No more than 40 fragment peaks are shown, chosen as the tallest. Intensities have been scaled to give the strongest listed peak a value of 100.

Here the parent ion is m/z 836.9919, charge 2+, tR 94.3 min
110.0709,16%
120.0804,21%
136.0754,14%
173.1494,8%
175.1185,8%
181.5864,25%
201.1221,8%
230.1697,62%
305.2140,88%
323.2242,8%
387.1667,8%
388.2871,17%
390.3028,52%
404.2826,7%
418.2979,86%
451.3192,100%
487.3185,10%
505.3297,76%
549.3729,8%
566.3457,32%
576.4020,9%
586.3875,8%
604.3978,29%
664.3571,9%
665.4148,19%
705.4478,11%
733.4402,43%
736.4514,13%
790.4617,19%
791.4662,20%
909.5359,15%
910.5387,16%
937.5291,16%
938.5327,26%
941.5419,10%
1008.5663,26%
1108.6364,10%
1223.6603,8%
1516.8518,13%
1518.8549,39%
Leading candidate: [TMTpro]-LSVEGFAVDK[TMTpro]
Confidence: 99%
Molecular formula: C64[13C]14H127N13[15N]4O22
Monoisotopic mass: 1671.9693 Da
Precursor error: -0.0 ppm
Share of listed intensity explained: 68%
Protein: Puromycin-sensitive aminopeptidase (Npepps, Q11011)
Protein positions: 855-864
Protein's organism: Mus musculus
Peak identities: Imm-F = 120.0804; cleaved tag = 305.2140; a1 = 390.3028; b1 = 418.2979; y1 = 451.3192; b2-H2O = 487.3185; b2 = 505.3297; y2 = 566.3457; a3 = 576.4020; b3-H2O = 586.3875; b3 = 604.3978; y3 = 665.4148; a4 = 705.4478; b4 = 733.4402; y4 = 736.4514; b5 = 790.4617; a6 = 909.5359; a6 isotope = 910.5387; b6 = 937.5291; b7 = 1008.5663

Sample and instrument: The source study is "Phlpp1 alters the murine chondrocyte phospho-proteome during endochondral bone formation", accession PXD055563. Sample source (organism): Mus musculus. The study asks whether the phosphatases Phlpp1 and Phlpp2 regulate endochondral ossification and how their loss changes chondrocyte signaling. Chondrocytes from wild type, Phlpp1-/-, Phlpp2-/- and Phlpp1/2 double knockout mice were profiled by TMTpro-multiplexed total and phospho-proteomics, alongside transcriptomics. The sample: material: chondrocytes; extract: total protein (unenriched); fraction: 09. Peptides were produced with trypsin as the protease. Acquisition instrument: Orbitrap Fusion Lumos.